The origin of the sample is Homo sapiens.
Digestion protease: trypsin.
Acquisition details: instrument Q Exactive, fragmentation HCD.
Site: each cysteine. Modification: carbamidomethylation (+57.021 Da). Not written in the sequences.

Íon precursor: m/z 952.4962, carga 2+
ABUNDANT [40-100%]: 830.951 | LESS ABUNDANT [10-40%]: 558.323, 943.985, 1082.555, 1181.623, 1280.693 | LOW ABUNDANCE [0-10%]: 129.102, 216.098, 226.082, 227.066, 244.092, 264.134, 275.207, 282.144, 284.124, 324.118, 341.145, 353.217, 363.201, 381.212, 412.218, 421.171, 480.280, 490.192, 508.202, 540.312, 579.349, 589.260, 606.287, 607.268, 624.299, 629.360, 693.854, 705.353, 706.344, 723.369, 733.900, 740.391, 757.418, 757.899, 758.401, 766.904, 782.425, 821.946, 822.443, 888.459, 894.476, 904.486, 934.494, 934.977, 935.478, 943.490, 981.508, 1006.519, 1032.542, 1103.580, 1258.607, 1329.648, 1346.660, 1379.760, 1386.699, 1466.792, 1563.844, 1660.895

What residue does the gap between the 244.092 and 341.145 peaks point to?
It works out to 97.053, which fits proline (P) (residue mass 97.053).

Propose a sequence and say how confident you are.
QDPPSVVVTSHQAPGEKK
Est. probability: 0.99

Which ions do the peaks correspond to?
129.102 = y1-H2O | 216.098 = a2 | 226.082 = b2-H2O | 227.066 = b2-NH3 | 244.092 = b2 | 264.134 = internal PPS-H2O | 275.207 = y2 | 282.144 = internal PPS | 284.124 = internal PGE | 324.118 = b3-NH3 | 341.145 = b3 | 381.212 = internal PPSV | 412.218 = internal PGEK | 421.171 = b4-NH3 | 480.280 = internal PPSVV | 508.202 = b5-NH3 | 540.312 = y5-H2O | 558.323 = y5 | 579.349 = internal PPSVVV | 606.287 = b6-H2O | 607.268 = b6-NH3 | 624.299 = b6 | 629.360 = y6 | 705.353 = b7-H2O | 706.344 = b7-NH3 | 723.369 = b7 | 733.900 = y14++ | 740.391 = y7-NH3 | 757.418 = y7 | 782.425 = y15++ | 821.946 = y16-H2O++ | 822.443 = y16-H2O++ isotope | 830.951 = y16++ | 888.459 = y17++ | 894.476 = y8 | 943.490 = p-H2O++ | 943.985 = p-NH3++ | 981.508 = y9 | 1082.555 = y10 | 1181.623 = y11 | 1258.607 = b12-NH3 | 1280.693 = y12 | 1329.648 = b13-NH3 | 1346.660 = b13 | 1379.760 = y13 | 1466.792 = y14 | 1563.844 = y15 | 1660.895 = y16

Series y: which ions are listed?
y2, y5, y6, y7, y8, y9, y10, y11, y12, y13, y14, y15, y16 and y17.